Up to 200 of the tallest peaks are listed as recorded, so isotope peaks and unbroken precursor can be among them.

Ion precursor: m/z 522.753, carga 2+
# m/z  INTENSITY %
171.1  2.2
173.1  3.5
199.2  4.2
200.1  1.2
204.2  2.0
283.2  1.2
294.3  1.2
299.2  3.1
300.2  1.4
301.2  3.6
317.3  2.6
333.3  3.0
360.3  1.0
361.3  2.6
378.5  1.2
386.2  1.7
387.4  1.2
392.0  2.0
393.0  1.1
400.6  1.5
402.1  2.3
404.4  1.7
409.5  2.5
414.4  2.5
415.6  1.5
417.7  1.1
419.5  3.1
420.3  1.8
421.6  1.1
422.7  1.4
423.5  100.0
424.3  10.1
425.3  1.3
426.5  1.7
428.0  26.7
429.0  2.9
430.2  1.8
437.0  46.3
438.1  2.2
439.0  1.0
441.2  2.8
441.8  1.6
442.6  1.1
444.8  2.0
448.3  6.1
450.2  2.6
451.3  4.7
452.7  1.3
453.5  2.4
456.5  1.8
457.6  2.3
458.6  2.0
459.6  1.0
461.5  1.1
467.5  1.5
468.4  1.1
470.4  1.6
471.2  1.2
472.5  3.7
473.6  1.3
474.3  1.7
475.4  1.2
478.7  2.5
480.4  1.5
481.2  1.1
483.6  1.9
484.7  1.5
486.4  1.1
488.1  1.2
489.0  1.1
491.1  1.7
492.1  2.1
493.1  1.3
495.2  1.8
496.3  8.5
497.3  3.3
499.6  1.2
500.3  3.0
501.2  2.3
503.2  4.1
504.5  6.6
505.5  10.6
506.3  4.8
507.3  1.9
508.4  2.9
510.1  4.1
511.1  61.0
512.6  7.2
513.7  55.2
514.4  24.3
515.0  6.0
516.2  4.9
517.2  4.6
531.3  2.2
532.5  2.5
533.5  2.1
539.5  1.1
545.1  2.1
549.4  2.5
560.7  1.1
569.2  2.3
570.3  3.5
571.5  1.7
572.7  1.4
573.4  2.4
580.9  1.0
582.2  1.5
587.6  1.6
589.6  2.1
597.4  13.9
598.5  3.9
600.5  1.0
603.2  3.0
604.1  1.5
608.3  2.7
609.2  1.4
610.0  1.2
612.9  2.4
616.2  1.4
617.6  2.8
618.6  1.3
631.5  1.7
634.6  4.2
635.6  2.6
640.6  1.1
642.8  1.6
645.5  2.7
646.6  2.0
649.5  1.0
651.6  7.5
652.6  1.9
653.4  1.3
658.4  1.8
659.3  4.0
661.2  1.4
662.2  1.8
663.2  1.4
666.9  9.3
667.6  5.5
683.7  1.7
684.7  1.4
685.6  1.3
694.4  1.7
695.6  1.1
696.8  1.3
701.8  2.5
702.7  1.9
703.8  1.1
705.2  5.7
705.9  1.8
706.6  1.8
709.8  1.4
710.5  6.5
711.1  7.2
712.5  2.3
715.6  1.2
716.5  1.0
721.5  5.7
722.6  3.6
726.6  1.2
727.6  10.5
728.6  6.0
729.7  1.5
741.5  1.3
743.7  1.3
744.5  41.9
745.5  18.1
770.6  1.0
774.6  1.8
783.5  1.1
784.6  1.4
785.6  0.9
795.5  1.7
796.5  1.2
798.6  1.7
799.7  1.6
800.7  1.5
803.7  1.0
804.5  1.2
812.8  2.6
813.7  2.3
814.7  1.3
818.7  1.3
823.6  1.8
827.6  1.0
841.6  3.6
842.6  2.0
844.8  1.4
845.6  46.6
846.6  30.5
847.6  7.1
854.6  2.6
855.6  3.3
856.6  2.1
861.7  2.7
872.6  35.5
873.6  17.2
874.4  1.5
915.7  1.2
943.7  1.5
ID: TAQFTYEGK (0.99)
Molecular formula: C47H69N11O16 | Theoretical neutral mass: 1043.4924 Da | Matched intensity: 30% | Cleavages seen: 5 of 8 | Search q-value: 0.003
Matched peaks:
ion	m/z
y3	333.3
y4	496.3
y5	597.4
y6	744.5
y7	872.6
y7(2+)	437.0
b2	173.1
b3	301.2
b4	448.3
b5	549.4
b6	712.5
y7-H2O(2+)	428.0
precursor-H2O(2+)	513.7
y4 13C	497.3
y5 13C	598.5
y6 13C	745.5
y7 13C	873.6

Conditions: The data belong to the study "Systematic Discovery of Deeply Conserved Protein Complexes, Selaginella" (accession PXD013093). The sample was sourced from Selaginella moellendorffii. Sample conditions: run type: fraction series; material: green tissue; extract: native protein extract, size exclusion chromatography; fraction: SEC fraction 26. Peptides were generated by digestion with trypsin. Instrument of acquisition: Orbitrap Fusion Lumos. The fragment scans are low resolution (about ±0.5 m/z).